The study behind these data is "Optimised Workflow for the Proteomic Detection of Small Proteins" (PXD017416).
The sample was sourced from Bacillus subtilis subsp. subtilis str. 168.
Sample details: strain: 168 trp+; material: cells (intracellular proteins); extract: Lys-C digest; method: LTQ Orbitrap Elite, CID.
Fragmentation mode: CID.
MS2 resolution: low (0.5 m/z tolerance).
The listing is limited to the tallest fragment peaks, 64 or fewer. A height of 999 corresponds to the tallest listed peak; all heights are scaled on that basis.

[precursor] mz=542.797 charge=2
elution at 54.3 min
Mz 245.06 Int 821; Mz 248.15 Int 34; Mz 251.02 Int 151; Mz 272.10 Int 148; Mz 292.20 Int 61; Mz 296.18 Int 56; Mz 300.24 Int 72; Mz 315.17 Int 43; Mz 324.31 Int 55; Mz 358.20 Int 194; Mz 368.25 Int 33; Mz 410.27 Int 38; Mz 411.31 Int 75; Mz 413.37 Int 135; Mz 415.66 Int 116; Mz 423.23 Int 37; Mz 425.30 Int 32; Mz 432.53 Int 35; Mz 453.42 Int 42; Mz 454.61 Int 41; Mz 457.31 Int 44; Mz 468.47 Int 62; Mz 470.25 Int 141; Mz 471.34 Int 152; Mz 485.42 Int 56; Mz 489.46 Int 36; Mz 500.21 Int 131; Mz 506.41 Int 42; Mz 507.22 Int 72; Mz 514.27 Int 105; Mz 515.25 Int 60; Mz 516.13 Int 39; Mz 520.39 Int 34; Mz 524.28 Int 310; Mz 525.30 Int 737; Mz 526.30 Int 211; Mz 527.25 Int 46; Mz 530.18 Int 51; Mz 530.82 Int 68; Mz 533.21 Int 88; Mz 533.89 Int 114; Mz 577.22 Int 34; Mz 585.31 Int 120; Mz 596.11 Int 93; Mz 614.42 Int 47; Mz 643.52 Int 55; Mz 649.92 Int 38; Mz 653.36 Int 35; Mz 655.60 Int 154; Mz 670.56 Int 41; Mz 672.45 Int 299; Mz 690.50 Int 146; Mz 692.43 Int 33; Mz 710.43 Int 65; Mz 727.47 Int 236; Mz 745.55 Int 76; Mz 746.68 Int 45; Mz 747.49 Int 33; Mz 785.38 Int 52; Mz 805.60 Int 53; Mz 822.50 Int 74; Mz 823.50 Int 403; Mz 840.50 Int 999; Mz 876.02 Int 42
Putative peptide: GIEISNLLPE (secure)
Modifications: none
Elemental formula: C48H81N11O17
Calculated monoisotopic mass: 1083.5812 Da
Explained intensity: 51%
Bond coverage: 6 of 9
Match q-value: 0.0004
Protein: Pyridoxal 5'-phosphate synthase subunit PdxS (pdxS, P37527)
Protein's organism: Bacillus subtilis
What each peak is:
245.06 → y2
272.10 → a3
300.24 → b3
358.20 → y3
413.37 → b4
471.34 → y4
500.21 → b5
533.89 → prec-H2O^2+
585.31 → y5
614.42 → b6
672.45 → y6
710.43 → b7-NH3
727.47 → b7
785.38 → y7
822.50 → b8-H2O
823.50 → b8-NH3
840.50 → b8